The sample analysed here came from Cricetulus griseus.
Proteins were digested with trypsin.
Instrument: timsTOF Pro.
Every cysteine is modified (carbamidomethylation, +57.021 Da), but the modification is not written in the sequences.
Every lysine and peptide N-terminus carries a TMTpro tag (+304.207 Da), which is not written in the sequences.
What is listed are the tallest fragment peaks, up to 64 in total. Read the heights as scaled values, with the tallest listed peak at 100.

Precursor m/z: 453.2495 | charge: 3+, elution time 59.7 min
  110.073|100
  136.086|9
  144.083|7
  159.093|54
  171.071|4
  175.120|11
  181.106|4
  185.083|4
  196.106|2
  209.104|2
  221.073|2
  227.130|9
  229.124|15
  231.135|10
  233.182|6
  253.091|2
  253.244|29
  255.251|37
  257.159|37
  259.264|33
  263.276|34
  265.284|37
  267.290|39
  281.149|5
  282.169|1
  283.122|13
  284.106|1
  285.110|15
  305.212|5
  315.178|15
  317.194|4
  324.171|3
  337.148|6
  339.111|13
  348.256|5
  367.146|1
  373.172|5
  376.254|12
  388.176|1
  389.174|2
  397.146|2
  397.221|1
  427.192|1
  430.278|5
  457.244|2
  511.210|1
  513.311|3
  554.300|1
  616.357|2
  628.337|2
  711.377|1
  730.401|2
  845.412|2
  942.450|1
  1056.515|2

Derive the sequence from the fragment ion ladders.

Taking the precursor at m/z 453.2495 with its charge of 3+, we get a neutral mass of 1356.727 Da.

The y ladder begins at 19.018 (water plus a proton) and is read from the C-terminus:
y1 175.120: +156.102 = R
y3 317.194: +142.074 = maybe A + A
y4 430.278: +113.084 = L/I
y5 616.357: +186.079 = W
y6 730.401: +114.044 = N
MH+ - last y ion: 627.33 = possibly H + W, after taking off the terminal +304.21

b ladder, starting at 1.007 for a proton, read from the N-terminus:
b1 376.254: +375.247 = A with the terminal +304.21
b2 513.311: +137.057 = H
b3 628.337: +115.026 = D

Result: AHDNWL{142.074}R, incomplete where a mass is shown. L stands for leucine or isoleucine, which have the same mass.

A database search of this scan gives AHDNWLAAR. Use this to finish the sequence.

Gap 142.074 -> AA (142.074)
Calculated mass 1356.722 Da; observed 1356.727 Da.

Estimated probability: 99%
Labelled peaks: y1 at 175.12, y3 at 317.19, y4 at 430.28, y5 at 616.36, y6 at 730.40, b1 at 376.25, b2 at 513.31, b2++ at 257.16, b3 at 628.34, a1 at 348.26, immonium H at 110.07, immonium W at 159.09